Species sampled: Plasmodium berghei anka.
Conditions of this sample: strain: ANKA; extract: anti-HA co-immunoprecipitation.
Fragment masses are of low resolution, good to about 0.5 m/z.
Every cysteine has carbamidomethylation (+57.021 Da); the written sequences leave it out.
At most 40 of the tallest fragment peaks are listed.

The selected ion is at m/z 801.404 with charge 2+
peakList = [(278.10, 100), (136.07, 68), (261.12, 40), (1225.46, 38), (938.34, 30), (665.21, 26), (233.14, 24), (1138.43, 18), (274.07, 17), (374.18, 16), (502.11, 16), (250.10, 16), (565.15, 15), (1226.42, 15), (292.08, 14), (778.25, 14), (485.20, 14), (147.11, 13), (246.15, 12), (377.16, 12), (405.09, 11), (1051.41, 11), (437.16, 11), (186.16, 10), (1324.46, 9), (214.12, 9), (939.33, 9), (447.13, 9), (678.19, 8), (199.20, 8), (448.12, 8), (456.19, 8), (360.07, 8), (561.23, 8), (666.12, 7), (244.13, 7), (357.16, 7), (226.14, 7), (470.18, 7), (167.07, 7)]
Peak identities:
  147.11 y1 +K
  261.12 y2 +N
  374.18 y3 +I
  502.11 y4 +Q
  665.21 y5 +Y
  778.25 y6 +I
  938.34 y7 +C
  470.18 y7++
  1051.41 y8 +I
  1138.43 y9 +S
  1225.46 y10 +S
  278.10 b2 +YN
  377.16 b3 +V
  244.13 y2-NH3
  357.16 y3-NH3
  485.20 y4-NH3
  360.07 b3-NH3
  447.13 b4-NH3
  250.10 a2
  1324.46 y11 or b11-NH3
  666.12 y5 isotope
  939.33 y7 isotope
  1226.42 y10 isotope
Leading candidate: YNVSSICIYQINK
Confidence: near certain
Alternative assignments: n/a
Formula: C71H112N18O22S | Stretches of unproven order: Y1-N2